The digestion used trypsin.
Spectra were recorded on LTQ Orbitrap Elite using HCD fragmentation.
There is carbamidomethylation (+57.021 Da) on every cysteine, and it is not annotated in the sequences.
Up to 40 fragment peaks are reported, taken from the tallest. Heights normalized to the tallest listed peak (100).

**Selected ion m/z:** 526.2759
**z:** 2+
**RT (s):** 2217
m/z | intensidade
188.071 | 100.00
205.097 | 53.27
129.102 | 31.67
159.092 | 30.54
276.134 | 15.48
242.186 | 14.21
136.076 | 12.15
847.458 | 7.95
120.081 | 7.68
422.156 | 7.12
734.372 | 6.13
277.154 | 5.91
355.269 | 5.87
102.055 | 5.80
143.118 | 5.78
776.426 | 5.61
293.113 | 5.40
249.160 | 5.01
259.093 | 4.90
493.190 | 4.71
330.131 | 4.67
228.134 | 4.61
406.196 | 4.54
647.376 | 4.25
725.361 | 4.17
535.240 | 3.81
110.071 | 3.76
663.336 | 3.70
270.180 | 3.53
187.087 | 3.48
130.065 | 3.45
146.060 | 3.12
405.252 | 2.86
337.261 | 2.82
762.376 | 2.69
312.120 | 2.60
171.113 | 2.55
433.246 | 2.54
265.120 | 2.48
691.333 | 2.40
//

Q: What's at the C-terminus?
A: Tryptophan, written W.

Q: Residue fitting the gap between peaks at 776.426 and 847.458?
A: The two peaks differ by 71.032; this matches alanine (A), residue mass 71.037.

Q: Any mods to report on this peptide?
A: No, none.

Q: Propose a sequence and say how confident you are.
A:
#1 LKIYEEAW (prob. 98%)

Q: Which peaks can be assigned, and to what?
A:
102.055  immonium E
136.076  immonium Y
159.092  immonium W
187.087  y1-H2O
205.097  y1
242.186  b2
276.134  y2
312.120  internal EEA-H2O
330.131  internal EEA
337.261  b3-H2O
355.269  b3
405.252  internal KIY
406.196  internal IYE
422.156  internal YEE
493.190  internal YEEA
535.240  internal IYEE
647.376  b5
776.426  b6
847.458  b7